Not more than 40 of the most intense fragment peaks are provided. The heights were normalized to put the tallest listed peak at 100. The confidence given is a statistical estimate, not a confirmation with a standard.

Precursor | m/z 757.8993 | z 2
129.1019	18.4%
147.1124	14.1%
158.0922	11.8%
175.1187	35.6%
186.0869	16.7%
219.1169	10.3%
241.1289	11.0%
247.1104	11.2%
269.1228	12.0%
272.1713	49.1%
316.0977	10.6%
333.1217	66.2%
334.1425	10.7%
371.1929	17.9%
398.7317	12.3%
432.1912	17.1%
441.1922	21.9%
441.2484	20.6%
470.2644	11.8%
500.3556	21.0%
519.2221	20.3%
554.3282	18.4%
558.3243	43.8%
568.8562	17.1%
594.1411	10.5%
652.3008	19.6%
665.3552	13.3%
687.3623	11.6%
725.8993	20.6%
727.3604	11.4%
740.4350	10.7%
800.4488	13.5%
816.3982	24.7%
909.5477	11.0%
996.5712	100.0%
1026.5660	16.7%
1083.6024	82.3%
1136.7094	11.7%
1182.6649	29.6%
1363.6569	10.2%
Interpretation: NAM(+15.99)VSPVLEPDAKK
How sure: confident
Other candidates: none in contention
Modifications: oxidation on M3; Precursor error: +2.0 ppm; Stretches of unproven order: N1-A2, P6-V7, P10-K13
Peak identities: 996.57 y9, 1083.60 y10, 333.12 b3, 558.32 y5, 1182.66 y11, 725.90 precursor-CH4SO++, 519.22 b5, 129.10 y1-H2O, 432.19 b4, 186.09 b2, 147.11 y1, 800.45 y7, 665.36 y12++, 269.12 b3-CH4SO, 158.09 a2, 687.36 y6, 247.11 int. M(+15.99)V, 334.14 int. M(+15.99)VS, 316.10 b3-NH3, 219.12 int. M(+15.99)V-CO

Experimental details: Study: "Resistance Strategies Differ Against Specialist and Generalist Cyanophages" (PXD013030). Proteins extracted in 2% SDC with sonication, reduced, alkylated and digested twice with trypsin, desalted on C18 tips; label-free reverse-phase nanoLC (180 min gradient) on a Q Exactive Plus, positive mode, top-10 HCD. Recorded for this sample: organism: Synechococcus; treatment: cyanophage infection. The protease here was trypsin. Fragment ions were generated by HCD.